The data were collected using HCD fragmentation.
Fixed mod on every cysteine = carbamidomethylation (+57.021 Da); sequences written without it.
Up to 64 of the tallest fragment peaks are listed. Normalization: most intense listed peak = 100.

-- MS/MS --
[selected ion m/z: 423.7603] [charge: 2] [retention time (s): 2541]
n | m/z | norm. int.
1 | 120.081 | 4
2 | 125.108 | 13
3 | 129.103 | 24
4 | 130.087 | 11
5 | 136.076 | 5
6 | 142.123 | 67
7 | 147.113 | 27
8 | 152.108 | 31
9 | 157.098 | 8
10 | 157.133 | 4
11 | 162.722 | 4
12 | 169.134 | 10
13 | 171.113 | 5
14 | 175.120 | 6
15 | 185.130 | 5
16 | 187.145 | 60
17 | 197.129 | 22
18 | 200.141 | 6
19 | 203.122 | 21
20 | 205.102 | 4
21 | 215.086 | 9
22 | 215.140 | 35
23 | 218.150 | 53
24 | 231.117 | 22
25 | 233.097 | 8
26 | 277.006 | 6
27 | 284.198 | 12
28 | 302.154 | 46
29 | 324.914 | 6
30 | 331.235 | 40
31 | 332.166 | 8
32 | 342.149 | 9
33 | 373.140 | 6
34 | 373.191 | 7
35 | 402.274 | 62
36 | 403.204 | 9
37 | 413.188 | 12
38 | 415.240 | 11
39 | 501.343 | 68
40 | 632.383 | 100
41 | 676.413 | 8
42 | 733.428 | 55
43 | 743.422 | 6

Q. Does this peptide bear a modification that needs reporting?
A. No.

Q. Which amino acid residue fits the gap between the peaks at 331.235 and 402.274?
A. Gap of 71.039 observed, consistent with residue mass 71.037 for alanine (A).

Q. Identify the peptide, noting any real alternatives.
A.
* LTMVALAK, 99%

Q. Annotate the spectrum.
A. 129.10 y1-H2O; 130.09 y1-NH3; 147.11 y1; 157.13 AL-CO internal; 171.11 VA internal; 185.13 AL internal; 187.15 a2; 197.13 b2-H2O; 200.14 y2-H2O; 203.12 MV-CO internal; 205.10 TM-CO internal; 215.09 TM-H2O internal; 215.14 b2; 218.15 y2; 231.12 MV internal; 233.10 TM internal; 284.20 VAL internal; 302.15 MVA internal; 331.24 y3; 332.17 TMV internal; 402.27 y4; 403.20 TMVA internal; 415.24 MVAL internal; 501.34 y5; 632.38 y6; 733.43 y7